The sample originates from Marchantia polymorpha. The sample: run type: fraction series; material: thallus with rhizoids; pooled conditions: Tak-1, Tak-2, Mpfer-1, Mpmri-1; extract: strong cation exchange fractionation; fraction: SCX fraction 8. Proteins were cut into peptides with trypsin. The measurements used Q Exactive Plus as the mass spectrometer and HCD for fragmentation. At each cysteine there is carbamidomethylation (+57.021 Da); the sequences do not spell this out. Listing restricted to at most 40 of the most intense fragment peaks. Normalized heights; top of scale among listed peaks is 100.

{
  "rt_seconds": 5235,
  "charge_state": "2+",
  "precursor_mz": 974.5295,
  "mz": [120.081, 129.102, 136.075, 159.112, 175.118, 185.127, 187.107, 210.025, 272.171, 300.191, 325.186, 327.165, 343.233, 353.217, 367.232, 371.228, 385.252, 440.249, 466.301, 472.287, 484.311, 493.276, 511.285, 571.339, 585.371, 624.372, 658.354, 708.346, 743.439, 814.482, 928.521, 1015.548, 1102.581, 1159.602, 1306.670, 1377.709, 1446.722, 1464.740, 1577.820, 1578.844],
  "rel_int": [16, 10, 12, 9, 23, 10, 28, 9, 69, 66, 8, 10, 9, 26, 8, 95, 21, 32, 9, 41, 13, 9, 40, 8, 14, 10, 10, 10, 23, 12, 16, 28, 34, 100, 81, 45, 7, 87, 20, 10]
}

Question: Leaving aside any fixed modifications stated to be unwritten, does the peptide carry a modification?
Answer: No, there is none to report.

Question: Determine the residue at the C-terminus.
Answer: That is arginine (R).

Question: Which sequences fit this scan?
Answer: SVLAISAFGSSNAGTISLPR
How sure: almost certain, 99%

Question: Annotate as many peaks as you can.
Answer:
mz,ion
1159.60,y12+
371.23,b4+
1464.74,y15+
1306.67,y13+
272.17,y2+
300.19,b3+
1377.71,y14+
472.29,y4+
1102.58,y11+
187.11,b2+
1015.55,y10+
353.22,b4-H2O+
743.44,y7+
175.12,y1+
385.25,y3+
1577.82,y16+
928.52,y9+
120.08,F immonium
585.37,y5+
484.31,b5+
814.48,y8+
624.37,b7-H2O+
185.13,internal LA
466.30,b5-H2O+
159.11,a2+
343.23,a4+
571.34,b6+
1446.72,y15-H2O+